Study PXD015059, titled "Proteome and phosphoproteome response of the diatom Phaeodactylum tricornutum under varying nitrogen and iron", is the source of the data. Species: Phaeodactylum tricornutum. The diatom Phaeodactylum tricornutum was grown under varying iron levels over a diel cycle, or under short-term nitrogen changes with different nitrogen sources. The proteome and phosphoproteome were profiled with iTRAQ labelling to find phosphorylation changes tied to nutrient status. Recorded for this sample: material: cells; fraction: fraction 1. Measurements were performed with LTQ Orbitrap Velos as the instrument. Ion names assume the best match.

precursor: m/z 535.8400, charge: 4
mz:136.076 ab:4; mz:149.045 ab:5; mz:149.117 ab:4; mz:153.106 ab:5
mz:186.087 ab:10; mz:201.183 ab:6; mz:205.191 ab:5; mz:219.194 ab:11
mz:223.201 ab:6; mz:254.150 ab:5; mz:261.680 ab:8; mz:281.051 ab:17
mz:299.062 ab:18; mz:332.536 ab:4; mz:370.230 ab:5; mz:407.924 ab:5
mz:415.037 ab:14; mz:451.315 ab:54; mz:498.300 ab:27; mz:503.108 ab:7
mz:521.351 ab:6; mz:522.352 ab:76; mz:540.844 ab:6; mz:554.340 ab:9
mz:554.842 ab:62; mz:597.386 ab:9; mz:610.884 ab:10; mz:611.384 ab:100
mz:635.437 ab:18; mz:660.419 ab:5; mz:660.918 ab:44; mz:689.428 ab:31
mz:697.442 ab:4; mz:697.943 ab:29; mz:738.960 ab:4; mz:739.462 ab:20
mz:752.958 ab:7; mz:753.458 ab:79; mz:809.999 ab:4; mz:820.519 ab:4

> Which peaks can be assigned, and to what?
internal GQ 186.087, y2(2+) 261.680, y1 451.315, b3(2+) 498.300, y2 522.352, b4(2+) 554.842, b5(2+) 611.384, y3 635.437, b6(2+) 660.918, b7(2+) 689.428, b8(2+) 753.458, b9(2+) 809.999, y5 820.519

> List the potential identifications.
[iTRAQ8plex]-K[iTRAQ8plex]EELLVGQIAK[iTRAQ8plex]
Assignment confidence: confident

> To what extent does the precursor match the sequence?
The calculated m/z equals 535.8422; accordingly, the error equals -4.0 ppm.

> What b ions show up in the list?
b3, b4, b5, b6, b7, b8 and b9.

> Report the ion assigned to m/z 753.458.
Peak at m/z 753.458, assigned b8(2+): the first 8 residues (KEELLVGQ), charge 2+.